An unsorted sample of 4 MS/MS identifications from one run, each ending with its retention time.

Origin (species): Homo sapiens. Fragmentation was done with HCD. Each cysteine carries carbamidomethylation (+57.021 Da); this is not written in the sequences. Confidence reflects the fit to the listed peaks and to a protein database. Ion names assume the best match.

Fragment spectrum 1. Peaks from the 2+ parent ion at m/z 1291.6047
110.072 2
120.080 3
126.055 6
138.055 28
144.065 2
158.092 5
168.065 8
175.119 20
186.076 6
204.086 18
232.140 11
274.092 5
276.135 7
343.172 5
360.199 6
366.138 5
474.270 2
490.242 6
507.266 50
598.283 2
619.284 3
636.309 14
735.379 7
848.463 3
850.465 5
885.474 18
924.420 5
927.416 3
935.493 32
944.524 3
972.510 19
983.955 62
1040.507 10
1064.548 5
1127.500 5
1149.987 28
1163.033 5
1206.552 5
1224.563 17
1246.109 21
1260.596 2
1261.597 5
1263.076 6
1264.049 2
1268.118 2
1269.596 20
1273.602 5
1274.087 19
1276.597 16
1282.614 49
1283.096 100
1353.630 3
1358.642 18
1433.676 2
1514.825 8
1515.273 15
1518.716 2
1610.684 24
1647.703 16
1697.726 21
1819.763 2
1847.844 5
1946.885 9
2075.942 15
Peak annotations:
- 175.12: y1 +R
- 232.14: y2 +G
- 360.20: y3 +Q
- 507.27: y4 +F
- 636.31: y5 +E
- 735.38: y6 +V
- 848.46: y7 +L
- 935.49: y8 +S
- 1064.55: y9 +E
- 1224.56: y10 +C
- 1353.63: y11 +E
- 1610.68: y13 +PC
- 1697.73: y14 +S
- 927.42: y15++ +R
- 983.96: y16++ +L
- 1127.50: y19++ +GTE
- 1163.03: y20++ +A
- 1206.55: y21++ +S
- 1263.08: y22++ +I
- 885.47: b9
- 972.51: b10 +S
- 1358.64: b13 +PCE
- 1647.70: b15 +CE
- 1847.84: b17 +SL
- 924.42: b17++
- 1946.89: b18 +V
- 2075.94: b19 +E
- 158.09: y1-NH3
- 343.17: y3-NH3
- 490.24: y4-NH3
- 619.28: y5-NH3
- 598.28: b7-H2O
- 1282.61: precursor-H2O++
- 1283.10: precursor-NH3++
- 276.14: int FQ
- 120.08: imm. F
Proposed sequence: GISAGTELRSPCECESLVEFQGR [secure]
Elution time: 31.2 minutes

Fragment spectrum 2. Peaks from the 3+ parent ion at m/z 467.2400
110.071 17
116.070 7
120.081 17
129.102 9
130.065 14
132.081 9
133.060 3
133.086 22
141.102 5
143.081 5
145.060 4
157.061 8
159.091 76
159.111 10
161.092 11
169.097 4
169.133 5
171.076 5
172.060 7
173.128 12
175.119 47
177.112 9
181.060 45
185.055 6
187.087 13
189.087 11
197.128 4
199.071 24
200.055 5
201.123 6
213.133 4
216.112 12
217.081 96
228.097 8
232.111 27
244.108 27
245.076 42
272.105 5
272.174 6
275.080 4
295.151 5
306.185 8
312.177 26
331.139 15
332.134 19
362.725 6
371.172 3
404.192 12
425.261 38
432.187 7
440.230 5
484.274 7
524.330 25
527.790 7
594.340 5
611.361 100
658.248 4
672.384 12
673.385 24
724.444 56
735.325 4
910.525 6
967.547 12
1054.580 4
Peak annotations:
- 175.12: y1 +R
- 312.18: y2 +H
- 425.26: y3 +L
- 213.13: y3++
- 524.33: y4 +V
- 611.36: y5 +S
- 306.19: y5++
- 724.44: y6 +L
- 362.73: y6++
- 910.53: y7 +W
- 967.55: y8 +G
- 484.27: y8++
- 1054.58: y9 +S
- 527.79: y9++
- 245.08: b2 +DE
- 295.15: y2-NH3
- 594.34: y5-NH3
- 658.25: b6-H2O
- 217.08: a2
- 145.06: int SG
- 161.09: int TS-CO
- 171.08: int TS-H2O
- 173.13: int LS-CO
- 189.09: int TS
- 201.12: int LS
- 216.11: int GW-CO
- 244.11: int GW
- 331.14: int SGW
- 432.19: int TSGW
- 110.07: imm. H
- 159.09: imm. W
Proposed sequence: DETSGWLSVLHR [probable]
Elution time: 37.2 minutes

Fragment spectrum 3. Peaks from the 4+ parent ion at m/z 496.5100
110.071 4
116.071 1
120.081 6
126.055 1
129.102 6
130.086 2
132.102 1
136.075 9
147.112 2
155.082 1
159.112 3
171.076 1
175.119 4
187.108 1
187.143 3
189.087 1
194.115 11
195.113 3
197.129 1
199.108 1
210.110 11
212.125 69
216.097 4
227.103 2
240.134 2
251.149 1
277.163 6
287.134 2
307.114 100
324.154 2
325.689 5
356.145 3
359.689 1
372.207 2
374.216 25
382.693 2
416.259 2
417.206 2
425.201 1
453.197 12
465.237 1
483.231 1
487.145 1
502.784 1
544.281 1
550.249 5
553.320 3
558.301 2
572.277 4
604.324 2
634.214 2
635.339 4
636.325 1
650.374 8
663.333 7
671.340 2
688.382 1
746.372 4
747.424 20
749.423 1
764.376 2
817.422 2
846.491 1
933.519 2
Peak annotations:
- 175.12: y1 +R
- 416.26: y3 +QL
- 553.32: y4 +H
- 277.16: y4++
- 650.37: y5 +P
- 325.69: y5++
- 747.42: y6 +P
- 374.22: y6++
- 846.49: y7 +V
- 933.52: y8 +S
- 502.78: y9++ +A
- 195.11: b2 +PP
- 324.15: b3 +E
- 453.20: b4 +E
- 550.25: b5 +P
- 663.33: b6 +L
- 764.38: b7 +T
- 558.30: y10-NH3++
- 746.37: b7-H2O
- 425.20: a4
- 635.34: a6
- 287.13: int SQA
- 356.15: int PEE
- 110.07: imm. H
Proposed sequence: PPEEPLTSQASVPPHQLR [probable]
Elution time: 23.7 minutes

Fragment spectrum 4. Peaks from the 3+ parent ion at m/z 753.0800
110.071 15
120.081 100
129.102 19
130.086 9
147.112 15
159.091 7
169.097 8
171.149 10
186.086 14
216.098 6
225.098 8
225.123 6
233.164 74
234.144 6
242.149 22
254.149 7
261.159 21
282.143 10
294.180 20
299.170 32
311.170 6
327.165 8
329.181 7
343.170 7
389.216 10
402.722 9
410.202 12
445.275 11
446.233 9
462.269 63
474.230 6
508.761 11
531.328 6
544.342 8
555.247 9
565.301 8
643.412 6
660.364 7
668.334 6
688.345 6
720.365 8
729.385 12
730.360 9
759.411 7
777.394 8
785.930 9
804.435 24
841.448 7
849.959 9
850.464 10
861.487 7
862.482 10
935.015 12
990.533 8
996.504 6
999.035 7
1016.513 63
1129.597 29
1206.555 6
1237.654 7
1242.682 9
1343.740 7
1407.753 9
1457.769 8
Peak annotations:
- 147.11: y1 +K
- 294.18: y2 +F
- 462.27: y4 +PA
- 804.44: y7 +ARD
- 402.72: y7++
- 1016.51: y9 +PD
- 508.76: y9++
- 1129.60: y10 +L
- 565.30: y10++
- 1242.68: y11 +I
- 1343.74: y12 +T
- 1457.77: y13 +N
- 729.39: y13++
- 785.93: y14++ +L
- 849.96: y15++ +Q
- 935.02: y17++ +GI
- 999.04: y18++ +Q
- 261.16: b2 +FL
- 389.22: b3 +Q
- 446.23: b4 +G
- 129.10: y1-H2O
- 130.09: y1-NH3
- 841.45: y15-NH3++
- 990.53: y18-NH3++
- 233.16: a2
- 169.10: int PA
- 186.09: int QG
- 216.10: int NT
- 242.15: int LQ
- 299.17: int LQG
- 311.17: int LNT-H2O
- 329.18: int LNT
- 343.17: int DAR
- 555.25: int PDARD
- 120.08: imm. F
- 850.46: y15++ isotope
Proposed sequence: FLQGIQLNTILPDARDPAFK [secure]
Elution time: 43.1 minutes